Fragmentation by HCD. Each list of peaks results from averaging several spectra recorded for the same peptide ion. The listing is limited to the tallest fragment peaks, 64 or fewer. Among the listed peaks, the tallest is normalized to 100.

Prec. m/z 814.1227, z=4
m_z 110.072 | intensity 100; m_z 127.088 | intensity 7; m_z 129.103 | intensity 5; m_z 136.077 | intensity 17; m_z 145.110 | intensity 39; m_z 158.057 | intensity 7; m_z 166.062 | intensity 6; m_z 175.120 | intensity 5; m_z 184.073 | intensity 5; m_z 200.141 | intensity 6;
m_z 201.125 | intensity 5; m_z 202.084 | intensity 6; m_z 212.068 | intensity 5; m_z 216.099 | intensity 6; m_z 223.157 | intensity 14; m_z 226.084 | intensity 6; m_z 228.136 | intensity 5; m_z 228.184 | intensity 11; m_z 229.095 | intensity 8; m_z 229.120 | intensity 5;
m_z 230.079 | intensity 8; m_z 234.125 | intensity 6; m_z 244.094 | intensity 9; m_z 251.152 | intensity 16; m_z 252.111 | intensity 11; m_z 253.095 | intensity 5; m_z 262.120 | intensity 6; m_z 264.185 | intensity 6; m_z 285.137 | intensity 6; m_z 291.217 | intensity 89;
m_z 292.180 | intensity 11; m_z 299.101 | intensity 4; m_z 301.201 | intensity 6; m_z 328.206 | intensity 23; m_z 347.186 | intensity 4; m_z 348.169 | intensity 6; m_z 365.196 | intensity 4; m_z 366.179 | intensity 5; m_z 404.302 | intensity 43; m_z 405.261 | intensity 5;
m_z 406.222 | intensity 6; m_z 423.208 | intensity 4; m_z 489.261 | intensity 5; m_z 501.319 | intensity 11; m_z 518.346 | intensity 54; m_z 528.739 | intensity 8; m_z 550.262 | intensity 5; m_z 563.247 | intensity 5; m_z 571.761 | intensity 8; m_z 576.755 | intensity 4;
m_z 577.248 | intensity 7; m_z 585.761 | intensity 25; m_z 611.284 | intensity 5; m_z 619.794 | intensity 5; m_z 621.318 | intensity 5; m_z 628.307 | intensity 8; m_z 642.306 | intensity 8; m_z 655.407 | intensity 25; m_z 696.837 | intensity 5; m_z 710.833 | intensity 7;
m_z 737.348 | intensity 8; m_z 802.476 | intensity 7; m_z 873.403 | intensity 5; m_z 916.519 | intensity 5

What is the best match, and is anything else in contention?
(+144.10)-FNTNDHS(+79.97)NNIHLDNSFNENFHNLK(+144.10)
Confidence in the match: 0.95
Other contenders: none in contention

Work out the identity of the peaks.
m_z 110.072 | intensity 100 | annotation imm(H); m_z 127.088 | intensity 7 | annotation n/a; m_z 129.103 | intensity 5 | annotation n/a; m_z 136.077 | intensity 17 | annotation n/a; m_z 145.110 | intensity 39 | annotation tag ion; m_z 158.057 | intensity 7 | annotation n/a; m_z 166.062 | intensity 6 | annotation n/a; m_z 175.120 | intensity 5 | annotation n/a; m_z 184.073 | intensity 5 | annotation int NS-H2O; m_z 200.141 | intensity 6 | annotation int NI-CO;
m_z 201.125 | intensity 5 | annotation int LD-CO; m_z 202.084 | intensity 6 | annotation int NS; m_z 212.068 | intensity 5 | annotation n/a; m_z 216.099 | intensity 6 | annotation int NT; m_z 223.157 | intensity 14 | annotation int IH-CO; m_z 226.084 | intensity 6 | annotation int NE-H2O; m_z 228.136 | intensity 5 | annotation int NI; m_z 228.184 | intensity 11 | annotation n/a; m_z 229.095 | intensity 8 | annotation int NN; m_z 229.120 | intensity 5 | annotation int LD;
m_z 230.079 | intensity 8 | annotation int ND; m_z 234.125 | intensity 6 | annotation int FN-CO; m_z 244.094 | intensity 9 | annotation int NE; m_z 251.152 | intensity 16 | annotation int IH; m_z 252.111 | intensity 11 | annotation int HN; m_z 253.095 | intensity 5 | annotation int DH; m_z 262.120 | intensity 6 | annotation int FN; m_z 264.185 | intensity 6 | annotation a_1; m_z 285.137 | intensity 6 | annotation int FH; m_z 291.217 | intensity 89 | annotation y_1;
m_z 292.180 | intensity 11 | annotation b_1; m_z 299.101 | intensity 4 | annotation n/a; m_z 301.201 | intensity 6 | annotation n/a; m_z 328.206 | intensity 23 | annotation y_4 2+; m_z 347.186 | intensity 4 | annotation n/a; m_z 348.169 | intensity 6 | annotation n/a; m_z 365.196 | intensity 4 | annotation int NIH; m_z 366.179 | intensity 5 | annotation int HLD; m_z 404.302 | intensity 43 | annotation y_2; m_z 405.261 | intensity 5 | annotation n/a;
m_z 406.222 | intensity 6 | annotation b_2; m_z 423.208 | intensity 4 | annotation n/a; m_z 489.261 | intensity 5 | annotation b_3-H2O; m_z 501.319 | intensity 11 | annotation y_3-NH3; m_z 518.346 | intensity 54 | annotation y_3; m_z 528.739 | intensity 8 | annotation b_8-H3PO4 2+; m_z 550.262 | intensity 5 | annotation n/a; m_z 563.247 | intensity 5 | annotation n/a; m_z 571.761 | intensity 8 | annotation n/a; m_z 576.755 | intensity 4 | annotation n/a;
m_z 577.248 | intensity 7 | annotation n/a; m_z 585.761 | intensity 25 | annotation b_9-H3PO4 2+; m_z 611.284 | intensity 5 | annotation n/a; m_z 619.794 | intensity 5 | annotation n/a; m_z 621.318 | intensity 5 | annotation b_4; m_z 628.307 | intensity 8 | annotation n/a; m_z 642.306 | intensity 8 | annotation b_10-H3PO4 2+; m_z 655.407 | intensity 25 | annotation y_4; m_z 696.837 | intensity 5 | annotation n/a; m_z 710.833 | intensity 7 | annotation b_11-H3PO4 2+;
m_z 737.348 | intensity 8 | annotation n/a; m_z 802.476 | intensity 7 | annotation y_5; m_z 873.403 | intensity 5 | annotation b_6; m_z 916.519 | intensity 5 | annotation y_6

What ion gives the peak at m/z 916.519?
m/z 916.519: y_6, the last 6 residues (NFHNLK), charge 1+.

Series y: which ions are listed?
y1, y2, y3, y4, y5 and y6.

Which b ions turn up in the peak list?
b1, b2, b4 and b6.